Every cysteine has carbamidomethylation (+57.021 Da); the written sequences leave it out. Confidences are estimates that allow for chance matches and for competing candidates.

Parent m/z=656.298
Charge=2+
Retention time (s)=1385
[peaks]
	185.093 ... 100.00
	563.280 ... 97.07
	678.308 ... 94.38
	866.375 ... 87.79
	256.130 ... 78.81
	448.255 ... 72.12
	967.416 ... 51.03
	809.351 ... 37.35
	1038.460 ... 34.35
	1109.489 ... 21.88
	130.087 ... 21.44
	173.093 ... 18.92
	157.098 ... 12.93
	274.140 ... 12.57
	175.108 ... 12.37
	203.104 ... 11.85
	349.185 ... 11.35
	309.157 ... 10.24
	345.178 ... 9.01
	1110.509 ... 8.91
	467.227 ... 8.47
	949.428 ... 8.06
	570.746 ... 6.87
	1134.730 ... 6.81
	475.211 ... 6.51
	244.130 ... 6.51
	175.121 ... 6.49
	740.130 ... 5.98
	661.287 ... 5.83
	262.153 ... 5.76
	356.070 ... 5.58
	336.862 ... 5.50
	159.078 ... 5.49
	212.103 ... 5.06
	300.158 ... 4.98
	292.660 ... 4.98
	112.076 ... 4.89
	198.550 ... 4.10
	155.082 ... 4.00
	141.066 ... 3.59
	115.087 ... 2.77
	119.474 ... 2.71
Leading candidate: TTAATGMN(deam)DVSSR, 0.99
Mods: deamidation on N8
Formula: C50H86N16O23S
Source protein: Kinesin-like protein KIF16B (KIF16B, Q96L93)
Location: 210-222
Protein's organism: Homo sapiens
Neutral mass: 1310.581 Da
Order not shown by the fragments: none
Labelled peaks:
m/z 141.066: TG-H2O internal
m/z 155.082: TA-H2O internal
m/z 159.078: TG internal
m/z 173.093: TA internal
m/z 175.108: a2
m/z 175.121: y1
m/z 185.093: b2-H2O
m/z 203.104: b2
m/z 244.130: TAA internal
m/z 256.130: b3-H2O
m/z 262.153: y2
m/z 274.140: b3
m/z 345.178: b4
m/z 349.185: y3
m/z 448.255: y4
m/z 475.211: y9-H2O(2+)
m/z 563.280: y5
m/z 661.287: y6-NH3
m/z 678.308: y6
m/z 809.351: y7
m/z 866.375: y8
m/z 967.416: y9
m/z 1038.460: y10
m/z 1109.489: y11

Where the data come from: Organism: Homo sapiens. The proteins were cleaved with trypsin. Fragmentation technique: HCD.